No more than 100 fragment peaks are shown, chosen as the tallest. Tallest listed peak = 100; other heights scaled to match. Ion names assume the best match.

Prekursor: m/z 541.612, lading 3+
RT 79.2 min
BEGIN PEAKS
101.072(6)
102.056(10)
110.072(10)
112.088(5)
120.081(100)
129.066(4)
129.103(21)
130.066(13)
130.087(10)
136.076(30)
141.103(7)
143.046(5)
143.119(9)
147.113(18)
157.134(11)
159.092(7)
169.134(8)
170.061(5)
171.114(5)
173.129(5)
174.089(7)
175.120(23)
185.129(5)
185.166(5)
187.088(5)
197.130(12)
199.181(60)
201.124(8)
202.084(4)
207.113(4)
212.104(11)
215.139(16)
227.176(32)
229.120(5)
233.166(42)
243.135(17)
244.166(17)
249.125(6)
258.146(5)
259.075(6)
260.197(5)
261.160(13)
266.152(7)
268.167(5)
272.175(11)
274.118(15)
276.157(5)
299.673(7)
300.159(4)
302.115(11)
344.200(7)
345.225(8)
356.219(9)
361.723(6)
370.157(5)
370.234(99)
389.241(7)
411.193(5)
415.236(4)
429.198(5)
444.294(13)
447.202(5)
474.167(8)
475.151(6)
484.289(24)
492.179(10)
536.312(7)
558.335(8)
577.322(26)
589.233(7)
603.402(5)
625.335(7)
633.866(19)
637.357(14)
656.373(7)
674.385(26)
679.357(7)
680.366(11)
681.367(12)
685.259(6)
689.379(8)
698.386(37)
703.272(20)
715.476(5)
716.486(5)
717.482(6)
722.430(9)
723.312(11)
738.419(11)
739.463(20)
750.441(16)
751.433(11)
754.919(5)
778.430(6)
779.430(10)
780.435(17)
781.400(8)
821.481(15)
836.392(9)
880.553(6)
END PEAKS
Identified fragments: 147.113 [y1], 276.157 [y2], 389.241 [y3], 536.312 [y4], 637.357 [y5], 750.441 [y6], 821.481 [y7], 492.179 [b4], 589.233 [b5], 703.272 [b6], 129.103 [y1-H2O], 130.087 [y1-NH3], 258.146 [y2-H2O], 130.066 [y2-NH3^2+], 212.104 [b2-CH4SO], 259.075 [b2-NH3], 474.167 [b4-H2O], 475.151 [b4-NH3], 685.259 [b6-H2O], 101.072 [a1], 102.056 [immonium E], 120.081 [immonium F]
Peptide: QM[+15.9949]TDPNVALTFLEK (high, 99%)
Formula: C71H115N17O24S
Monoisotopic mass: 1621.8022 Da
Explained intensity: 25%
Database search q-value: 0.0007
Precursor neutral mass: 1621.814 Da
Order taken from the database: Q1-D4

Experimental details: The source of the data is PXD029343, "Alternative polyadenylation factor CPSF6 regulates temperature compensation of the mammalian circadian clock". This one is from Homo sapiens. The sample: strain: U-2 OS; material: cells. Digestion enzyme: trypsin. MS/MS on Q Exactive HF, fragmentation by HCD.